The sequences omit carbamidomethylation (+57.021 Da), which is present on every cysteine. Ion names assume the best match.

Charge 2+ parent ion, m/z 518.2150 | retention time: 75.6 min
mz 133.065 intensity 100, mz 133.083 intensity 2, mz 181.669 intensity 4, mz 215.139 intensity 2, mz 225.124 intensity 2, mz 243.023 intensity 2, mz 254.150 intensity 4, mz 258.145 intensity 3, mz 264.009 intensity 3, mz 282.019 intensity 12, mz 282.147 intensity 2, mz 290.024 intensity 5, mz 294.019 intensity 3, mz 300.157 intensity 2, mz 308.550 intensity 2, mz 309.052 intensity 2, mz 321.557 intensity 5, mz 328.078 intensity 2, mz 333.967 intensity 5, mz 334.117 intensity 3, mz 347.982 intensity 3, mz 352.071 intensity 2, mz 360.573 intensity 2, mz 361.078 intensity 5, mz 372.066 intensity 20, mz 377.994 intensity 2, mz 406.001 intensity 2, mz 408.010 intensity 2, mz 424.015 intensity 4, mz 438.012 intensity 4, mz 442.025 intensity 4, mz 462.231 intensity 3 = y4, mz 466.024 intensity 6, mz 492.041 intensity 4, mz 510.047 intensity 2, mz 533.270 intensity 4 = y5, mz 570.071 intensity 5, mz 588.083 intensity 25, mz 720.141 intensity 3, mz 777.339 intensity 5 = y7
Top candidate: EEDEASAER
Assignment confidence: 90%
Other contenders: none in contention
Error: +0.2 ppm
Share of listed intensity explained: 4%
Backbone bonds with an ion: 3 of 8
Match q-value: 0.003
Observed mass: 1034.415 Da
Order not fixed by the main ion series: D3-E4, S6-R9

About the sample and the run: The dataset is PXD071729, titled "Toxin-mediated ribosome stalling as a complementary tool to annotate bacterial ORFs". Sample source (organism): Mycobacterium tuberculosis H37Rv. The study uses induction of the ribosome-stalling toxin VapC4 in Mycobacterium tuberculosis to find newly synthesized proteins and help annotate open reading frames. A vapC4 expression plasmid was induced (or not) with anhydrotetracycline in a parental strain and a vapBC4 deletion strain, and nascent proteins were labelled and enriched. Protein cleavage by trypsin. Measured on Orbitrap Eclipse.